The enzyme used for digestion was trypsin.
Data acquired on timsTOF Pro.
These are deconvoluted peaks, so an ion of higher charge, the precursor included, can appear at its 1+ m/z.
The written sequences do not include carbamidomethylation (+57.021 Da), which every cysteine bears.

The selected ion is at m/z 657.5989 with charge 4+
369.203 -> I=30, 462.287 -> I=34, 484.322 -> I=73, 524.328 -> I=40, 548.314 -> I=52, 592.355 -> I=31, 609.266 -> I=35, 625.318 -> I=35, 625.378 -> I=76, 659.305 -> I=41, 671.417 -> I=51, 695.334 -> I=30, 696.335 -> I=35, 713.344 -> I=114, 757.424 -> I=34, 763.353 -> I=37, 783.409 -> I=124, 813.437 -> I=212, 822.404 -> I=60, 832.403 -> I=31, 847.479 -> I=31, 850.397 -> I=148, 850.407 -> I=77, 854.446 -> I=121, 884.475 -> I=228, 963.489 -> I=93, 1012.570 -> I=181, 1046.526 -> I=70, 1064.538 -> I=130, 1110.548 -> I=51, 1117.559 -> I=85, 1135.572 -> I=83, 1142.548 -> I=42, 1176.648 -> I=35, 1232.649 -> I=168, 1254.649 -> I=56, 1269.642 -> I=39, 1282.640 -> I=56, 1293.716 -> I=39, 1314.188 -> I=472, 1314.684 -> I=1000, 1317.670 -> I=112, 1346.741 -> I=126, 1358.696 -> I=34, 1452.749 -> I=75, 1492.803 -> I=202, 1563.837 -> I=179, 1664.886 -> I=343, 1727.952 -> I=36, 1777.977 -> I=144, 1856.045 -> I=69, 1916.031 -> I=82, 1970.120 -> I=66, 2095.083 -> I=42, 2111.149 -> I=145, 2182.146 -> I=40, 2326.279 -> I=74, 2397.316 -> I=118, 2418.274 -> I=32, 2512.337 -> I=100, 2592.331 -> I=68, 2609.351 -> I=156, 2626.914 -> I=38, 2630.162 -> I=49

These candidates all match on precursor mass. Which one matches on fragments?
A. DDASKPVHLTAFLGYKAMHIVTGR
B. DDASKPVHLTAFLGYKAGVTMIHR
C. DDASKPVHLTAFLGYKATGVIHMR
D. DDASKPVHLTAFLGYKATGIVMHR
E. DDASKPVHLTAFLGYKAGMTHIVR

The answer is DDASKPVHLTAFLGYKAGMTHIVR, option E. Matched ions (b and y): 19 for A, 19 for B, 19 for C, 19 for D and 21 for E.

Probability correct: 0.99
Ions assigned: y4 524.328, int PVHLT 548.314, y5 625.378, b7-H2O 695.334, b7 713.344, y7 813.437, a8 822.404, b8 850.407, y8 884.475, b9 963.489, y9 1012.570, b10-H2O 1046.526, b10 1064.538, b11-H2O 1117.559, b11 1135.572, y11 1232.649, a12 1254.649, b12 1282.640, precursor^2 1314.188, precursor^2 13C 1314.684, b14 1452.749, y13 1492.803, y14 1563.837, y15 1664.886, y16 1777.977, y19 2111.149, y21 2326.279, y22 2397.316, y23 2512.337